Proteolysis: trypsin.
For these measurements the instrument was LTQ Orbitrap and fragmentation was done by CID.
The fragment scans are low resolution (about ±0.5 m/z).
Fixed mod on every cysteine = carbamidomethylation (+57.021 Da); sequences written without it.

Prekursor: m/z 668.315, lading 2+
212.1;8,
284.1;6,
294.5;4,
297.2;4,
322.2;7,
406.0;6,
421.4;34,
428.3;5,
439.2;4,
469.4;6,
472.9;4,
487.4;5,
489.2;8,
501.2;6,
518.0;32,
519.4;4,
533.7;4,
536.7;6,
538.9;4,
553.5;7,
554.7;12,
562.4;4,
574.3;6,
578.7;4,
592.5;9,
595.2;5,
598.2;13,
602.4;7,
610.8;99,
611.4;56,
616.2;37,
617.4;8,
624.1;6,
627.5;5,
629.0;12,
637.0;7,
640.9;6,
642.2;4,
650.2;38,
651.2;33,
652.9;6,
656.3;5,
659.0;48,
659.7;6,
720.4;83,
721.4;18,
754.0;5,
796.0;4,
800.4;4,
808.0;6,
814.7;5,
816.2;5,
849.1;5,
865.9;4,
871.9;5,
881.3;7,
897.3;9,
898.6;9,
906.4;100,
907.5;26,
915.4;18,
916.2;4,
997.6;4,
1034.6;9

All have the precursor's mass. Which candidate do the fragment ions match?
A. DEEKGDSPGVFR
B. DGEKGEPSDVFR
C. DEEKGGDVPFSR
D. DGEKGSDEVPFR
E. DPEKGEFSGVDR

DGEKGEPSDVFR, labeled B. Matched b and y fragment ions: 4 for A, 13 for B, 3 for C, 8 for D and 4 for E.

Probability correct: 99%
Fragment assignments:
- y2, 322.2
- y3, 421.4
- y6, 720.4
- y8, 906.4
- y9, 1034.6
- y9^2, 518.0
- y11^2, 610.8
- b5, 487.4
- b6, 616.2
- b8, 800.4
- b9, 915.4
- b3-H2O, 284.1
- b6-H2O, 598.2
- b9-H2O, 897.3
- prec-H2O^2, 659.0
- b6 M+1, 617.4
- y6 M+1, 721.4
- y8 M+1, 907.5
- b9 M+1, 916.2